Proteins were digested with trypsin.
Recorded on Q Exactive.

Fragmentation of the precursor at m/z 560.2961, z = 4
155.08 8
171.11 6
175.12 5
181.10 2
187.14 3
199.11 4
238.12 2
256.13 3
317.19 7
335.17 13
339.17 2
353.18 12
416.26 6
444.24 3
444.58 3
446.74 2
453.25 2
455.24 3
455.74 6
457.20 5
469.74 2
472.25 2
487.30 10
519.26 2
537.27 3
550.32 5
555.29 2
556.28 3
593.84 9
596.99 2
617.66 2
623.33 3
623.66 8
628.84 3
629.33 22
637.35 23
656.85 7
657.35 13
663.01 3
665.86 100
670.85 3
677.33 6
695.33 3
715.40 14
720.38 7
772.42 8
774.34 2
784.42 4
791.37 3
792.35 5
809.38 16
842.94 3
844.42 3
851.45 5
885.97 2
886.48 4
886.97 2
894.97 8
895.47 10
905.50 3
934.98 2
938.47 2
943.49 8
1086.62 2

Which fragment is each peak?
175.12 → y1 +R
317.19 → y3 +AA
416.26 → y4 +V
487.30 → y5 +A
550.32 → y11++
593.84 → y12++ +S
637.35 → y13++ +S
665.86 → y14++ +G
444.24 → y14+++
715.40 → y15++ +V
772.42 → y16++ +N
851.45 → y18++ +GT
894.97 → y19++ +S
596.99 → y19+++
943.49 → y20++ +P
629.33 → y20+++
663.01 → y21+++ +T
155.08 → b2 +PG
353.18 → b4 +PT
537.27 → b6 +PS
695.33 → b8 +GT
809.38 → b9 +N
628.84 → y13-NH3++
656.85 → y14-H2O++
657.35 → y14-NH3++
842.94 → y18-NH3++
885.97 → y19-H2O++
934.98 → y20-NH3++
335.17 → b4-H2O
519.26 → b6-H2O
677.33 → b8-H2O
791.37 → b9-H2O
792.35 → b9-NH3
171.11 → internal AV
181.10 → internal PT-H2O
199.11 → internal PT
238.12 → internal GPT-H2O
256.13 → internal GPT
457.20 → internal PSGTN
444.58 → y14+++ isotope
895.47 → y19++ isotope

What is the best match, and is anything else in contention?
{"PGPTPSGTNVGSSGRSPSKAVAAR": "99%"}

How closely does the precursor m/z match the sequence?
Theory gives m/z 560.2951; the error is then +1.8 ppm.

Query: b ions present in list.
b2, b4, b6, b8 and b9.